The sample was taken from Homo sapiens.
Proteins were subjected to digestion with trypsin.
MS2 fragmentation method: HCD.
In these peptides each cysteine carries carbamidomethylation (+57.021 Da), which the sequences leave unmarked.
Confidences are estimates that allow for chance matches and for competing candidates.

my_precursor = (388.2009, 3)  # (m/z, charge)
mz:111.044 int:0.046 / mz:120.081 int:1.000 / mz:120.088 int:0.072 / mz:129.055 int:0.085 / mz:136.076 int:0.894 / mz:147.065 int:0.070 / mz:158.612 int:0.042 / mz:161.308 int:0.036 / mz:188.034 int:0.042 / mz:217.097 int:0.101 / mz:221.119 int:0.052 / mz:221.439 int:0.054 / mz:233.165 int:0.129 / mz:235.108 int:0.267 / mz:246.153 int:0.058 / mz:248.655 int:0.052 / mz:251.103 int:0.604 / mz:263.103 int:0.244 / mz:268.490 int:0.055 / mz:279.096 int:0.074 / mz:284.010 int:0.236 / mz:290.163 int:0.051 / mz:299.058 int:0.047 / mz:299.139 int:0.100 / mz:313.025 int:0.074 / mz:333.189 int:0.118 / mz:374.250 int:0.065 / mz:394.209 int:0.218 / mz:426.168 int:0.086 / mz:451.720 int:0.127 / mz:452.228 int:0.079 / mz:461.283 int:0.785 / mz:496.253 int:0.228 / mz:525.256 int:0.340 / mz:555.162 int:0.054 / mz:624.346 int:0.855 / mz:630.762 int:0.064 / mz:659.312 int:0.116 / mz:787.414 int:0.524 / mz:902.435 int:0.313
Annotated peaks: 374.25 y3+ +ARK | 461.28 y4+ +S | 624.35 y5+ +Y | 787.41 y6+ +Y | 394.21 y6++ | 902.44 y7+ +D | 451.72 y7++ | 525.26 y8++ +F | 233.17 a2+ | 235.11 int FD-CO | 251.10 int YS | 263.10 int FD | 279.10 int DY | 426.17 int FDY | 120.08 imm F | 136.08 imm Y
Proposed peptide: IFDYYSARK - firm
Calculated monoisotopic mass: 1161.5819 Da; Precursor error: -0.8 ppm; Matched intensity: 77%; Protein match: Storkhead-box protein 1 (STOX1, Q6ZVD7); Organism: Homo sapiens; Order not fixed by the main ion series: A7-K9